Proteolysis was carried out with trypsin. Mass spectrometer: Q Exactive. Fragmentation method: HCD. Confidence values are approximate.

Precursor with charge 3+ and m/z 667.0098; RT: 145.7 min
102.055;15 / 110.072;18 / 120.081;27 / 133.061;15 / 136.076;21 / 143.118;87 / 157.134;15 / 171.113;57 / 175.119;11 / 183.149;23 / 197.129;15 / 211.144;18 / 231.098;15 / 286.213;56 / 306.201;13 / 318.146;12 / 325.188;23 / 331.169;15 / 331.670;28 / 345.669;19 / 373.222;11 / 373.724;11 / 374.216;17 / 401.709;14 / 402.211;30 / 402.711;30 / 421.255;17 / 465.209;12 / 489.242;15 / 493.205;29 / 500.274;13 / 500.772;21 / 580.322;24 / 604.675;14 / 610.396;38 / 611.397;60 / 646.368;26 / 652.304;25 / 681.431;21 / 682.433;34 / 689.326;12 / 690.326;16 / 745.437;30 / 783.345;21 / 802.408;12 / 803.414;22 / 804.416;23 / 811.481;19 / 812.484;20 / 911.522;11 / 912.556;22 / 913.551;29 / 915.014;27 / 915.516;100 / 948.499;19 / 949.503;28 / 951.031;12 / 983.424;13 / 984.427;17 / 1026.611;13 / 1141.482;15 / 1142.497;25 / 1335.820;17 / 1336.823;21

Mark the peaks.
y1 +R: 175.119
y3 +QA: 374.216
y4 +D: 489.242
y5 +Y: 652.304
y6 +M: 783.345
y8 +AE: 983.424
b4: 421.255
b6 +PQ: 646.368
b7 +V: 745.437
b7^2: 373.222
y5-NH3^2: 318.146
Imm-E: 102.055
Imm-H: 110.072
Imm-Y: 136.076

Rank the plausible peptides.
LHGLPQVISAAEMYDQAR
Assignment confidence: confident, 99%
Other contenders: nothing close

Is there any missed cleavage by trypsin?
None were missed.

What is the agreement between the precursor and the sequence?
Calculated m/z 667.0070 implies an error of +4.1 ppm.

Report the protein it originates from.
SH3 and multiple ankyrin repeat domains protein 3 (SHANK3, A0A8V0XTB5, Gallus gallus), residues 851 to 868.

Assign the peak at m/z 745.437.
Ion b7 is the peak at m/z 745.437: the first 7 residues (LHGLPQV), charge 1+.